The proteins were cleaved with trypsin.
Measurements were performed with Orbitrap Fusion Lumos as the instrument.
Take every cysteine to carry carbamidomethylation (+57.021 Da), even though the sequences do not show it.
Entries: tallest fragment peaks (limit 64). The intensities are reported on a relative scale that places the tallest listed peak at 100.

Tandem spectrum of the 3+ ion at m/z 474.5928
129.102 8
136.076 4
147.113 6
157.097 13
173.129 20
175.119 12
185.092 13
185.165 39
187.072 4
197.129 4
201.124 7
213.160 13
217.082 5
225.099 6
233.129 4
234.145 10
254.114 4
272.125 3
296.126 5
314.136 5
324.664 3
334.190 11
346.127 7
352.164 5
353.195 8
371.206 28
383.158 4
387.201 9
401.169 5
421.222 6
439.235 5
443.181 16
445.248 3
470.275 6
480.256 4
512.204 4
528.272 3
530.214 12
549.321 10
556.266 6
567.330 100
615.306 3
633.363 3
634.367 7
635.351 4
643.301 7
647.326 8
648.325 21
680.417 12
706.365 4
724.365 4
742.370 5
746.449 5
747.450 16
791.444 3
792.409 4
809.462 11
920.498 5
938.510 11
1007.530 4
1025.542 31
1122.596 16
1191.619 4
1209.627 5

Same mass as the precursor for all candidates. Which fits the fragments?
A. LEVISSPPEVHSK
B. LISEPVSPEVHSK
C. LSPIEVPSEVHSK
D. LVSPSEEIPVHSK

(D)

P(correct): 99%
Matched peaks: y1-H2O (129.102), y1 (147.113), int(SP-CO) (157.097), int(SP) (185.092), a2 (185.165), int(PV) (197.129), b2 (213.160), int(SE) (217.082), int(HS) (225.099), y2 (234.145), int(SPS-H2O) (254.114), int(SPS) (272.125), int(PSE-H2O) (296.126), int(PSE) (314.136), int(PVH) (334.190), int(SEE) (346.127), y3-H2O (353.195), y3 (371.206), int(SPSE) (401.169), int(PVHS) (421.222), int(PSEE) (443.181), y4 (470.275), y5-H2O (549.321), int(PSEEI) (556.266), y5 (567.330), y6 (680.417), b7-H2O (724.365), b7 (742.370), y7-H2O (791.444), y7 (809.462), y8-H2O (920.498), y8 (938.510), y9-H2O (1007.530), y9 (1025.542), y10 (1122.596), y11-H2O (1191.619), y11 (1209.627)